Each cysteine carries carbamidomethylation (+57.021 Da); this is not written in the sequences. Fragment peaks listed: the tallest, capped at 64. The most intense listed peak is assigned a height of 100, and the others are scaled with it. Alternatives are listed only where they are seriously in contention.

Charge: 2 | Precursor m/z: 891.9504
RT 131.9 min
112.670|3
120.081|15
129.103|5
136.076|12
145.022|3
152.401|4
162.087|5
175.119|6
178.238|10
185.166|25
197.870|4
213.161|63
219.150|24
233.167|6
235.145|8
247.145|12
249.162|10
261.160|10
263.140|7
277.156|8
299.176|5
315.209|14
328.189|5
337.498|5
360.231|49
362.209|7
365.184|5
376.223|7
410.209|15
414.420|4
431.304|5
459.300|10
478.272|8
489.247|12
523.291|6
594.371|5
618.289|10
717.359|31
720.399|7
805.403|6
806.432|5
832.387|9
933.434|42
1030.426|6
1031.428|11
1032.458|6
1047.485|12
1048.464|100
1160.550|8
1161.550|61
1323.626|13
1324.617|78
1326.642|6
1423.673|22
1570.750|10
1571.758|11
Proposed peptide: VLFVYIN[Deamidated]TDVEENAR
Certainty: 0.99
Modifications: deamidation on N7; Formula: C80H123N19O27; Matched intensity: 80%; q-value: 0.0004; Taxon: Caenorhabditis elegans; Neutral mass: 1781.886 Da; Stretches of unproven order: V1-L2, E12-A14
Marked peaks: 120.081 = immonium F, 136.076 = immonium Y, 175.119 = y1, 185.166 = a2, 213.161 = b2, 219.150 = int. FV-CO, 233.167 = int. LF-CO, 235.145 = int. VY-CO, 247.145 = int. FV, 249.162 = int. YI-CO, 261.160 = int. LF, 263.140 = int. VY, 277.156 = int. YI, 360.231 = b3, 410.209 = int. FVY, 431.304 = a4, 459.300 = b4, 489.247 = y4, 618.289 = y5, 717.359 = y6, 832.387 = y7, 933.434 = y8, 1031.428 = y9-NH3, 1048.464 = y9, 1161.550 = y10, 1324.617 = y11, 1423.673 = y12, 1570.750 = y13, 1571.758 = y13 M+1

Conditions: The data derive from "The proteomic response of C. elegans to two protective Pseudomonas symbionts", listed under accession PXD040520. The sample analysed here came from Caenorhabditis elegans. Digestion protease: trypsin. Instrument: Orbitrap Fusion Lumos, HCD.